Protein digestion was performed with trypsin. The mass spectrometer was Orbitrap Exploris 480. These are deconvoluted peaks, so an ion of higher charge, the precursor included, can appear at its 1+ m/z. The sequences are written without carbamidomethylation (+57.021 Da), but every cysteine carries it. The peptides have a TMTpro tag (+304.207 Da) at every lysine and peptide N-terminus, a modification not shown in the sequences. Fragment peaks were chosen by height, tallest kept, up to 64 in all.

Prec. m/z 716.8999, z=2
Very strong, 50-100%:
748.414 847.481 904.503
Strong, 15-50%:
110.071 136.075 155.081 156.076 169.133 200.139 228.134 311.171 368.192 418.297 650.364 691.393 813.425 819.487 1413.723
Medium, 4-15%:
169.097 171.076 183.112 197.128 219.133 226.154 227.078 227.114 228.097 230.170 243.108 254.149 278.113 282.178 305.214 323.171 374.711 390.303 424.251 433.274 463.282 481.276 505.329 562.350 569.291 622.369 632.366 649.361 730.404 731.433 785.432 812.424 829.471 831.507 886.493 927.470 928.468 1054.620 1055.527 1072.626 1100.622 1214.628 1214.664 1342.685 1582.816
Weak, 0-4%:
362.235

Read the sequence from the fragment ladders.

The uncharged mass of the precursor at m/z 716.8999 (2+) is 1431.785 Da.

b ladder, starting at 1.007 for a proton, read from the N-terminus:
b1 418.297: +417.290 = L/I with the terminal +304.21
b2 505.329: +87.032 = S
b3 562.350: +57.021 = G
b4 691.393: +129.043 = E
b5 748.414: +57.021 = G
b6 847.481: +99.067 = V
b7 904.503: +57.022 = G
b9 1100.622: +196.119 = a gap, perhaps P + V
b10 1214.664: +114.042 = N
Subtracting water and the last b ion from MH+: 200.12 = a gap, perhaps L/I + S, or T + V

Putting the steps together: LSGEGVG(196.119 Da)N(200.12 Da). This is not a full sequence. Any L could be I.

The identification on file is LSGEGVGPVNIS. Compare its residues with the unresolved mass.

196.119 = PV (calculated 196.121)
200.12 = IS (calculated 200.116)
Total: 1431.789 Da calculated, 1431.785 Da from the precursor.

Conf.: high, 99%
Interpreted peaks: {"y2": 219.133, "internal VGP": 254.149, "cleaved tag": 305.214, "internal PVN": 311.171, "internal GPVN": 368.192, "a1": 390.303, "b1": 418.297, "internal PVNI": 424.251, "b2": 505.329, "b3": 562.350, "y6-NH3": 569.291, "b4": 691.393, "b5-H2O": 730.404, "b5": 748.414, "a6": 819.487, "b6-H2O": 829.471, "b6": 847.481, "b7-H2O": 886.493, "b7": 904.503, "y10": 928.468, "a9": 1072.626, "b9": 1100.622, "b10": 1214.664}